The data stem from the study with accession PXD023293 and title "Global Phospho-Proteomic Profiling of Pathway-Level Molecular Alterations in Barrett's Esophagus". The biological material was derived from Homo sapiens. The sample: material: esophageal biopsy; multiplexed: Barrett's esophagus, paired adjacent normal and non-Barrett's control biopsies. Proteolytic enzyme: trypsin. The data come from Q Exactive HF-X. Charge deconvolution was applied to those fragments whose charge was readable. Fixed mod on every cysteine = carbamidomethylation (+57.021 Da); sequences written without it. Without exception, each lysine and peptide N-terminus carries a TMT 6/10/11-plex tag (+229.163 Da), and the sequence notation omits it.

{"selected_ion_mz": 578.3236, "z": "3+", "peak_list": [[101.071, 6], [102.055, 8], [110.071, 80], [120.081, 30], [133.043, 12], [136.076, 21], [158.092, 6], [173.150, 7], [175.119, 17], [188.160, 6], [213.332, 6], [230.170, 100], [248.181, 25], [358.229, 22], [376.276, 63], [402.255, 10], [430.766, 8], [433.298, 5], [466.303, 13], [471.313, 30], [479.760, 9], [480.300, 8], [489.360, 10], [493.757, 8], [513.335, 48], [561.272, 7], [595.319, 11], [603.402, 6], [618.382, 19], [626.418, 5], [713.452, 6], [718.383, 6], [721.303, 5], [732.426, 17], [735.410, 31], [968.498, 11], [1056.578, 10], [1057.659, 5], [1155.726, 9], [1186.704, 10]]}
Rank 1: QLFNCQSLHK
Conf.: 99%
Could also be: none close
Chemical formula: C71[13C]8H127N19[15N]2O20S
Bonds covered: 8 of 9
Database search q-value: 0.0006
Protein match: Erbin (ERBIN, Q96RT1)
Species: Homo sapiens
Order not fixed by the main ion series: C5-Q6
Labelled peaks:
mz,ion
101.071,Q immonium
110.071,H immonium
120.081,F immonium
133.043,C(cam) immonium
230.170,intact tag
358.229,b1
376.276,y1
471.313,b2
513.335,y2
618.382,b3
626.418,y3
713.452,y4
732.426,b4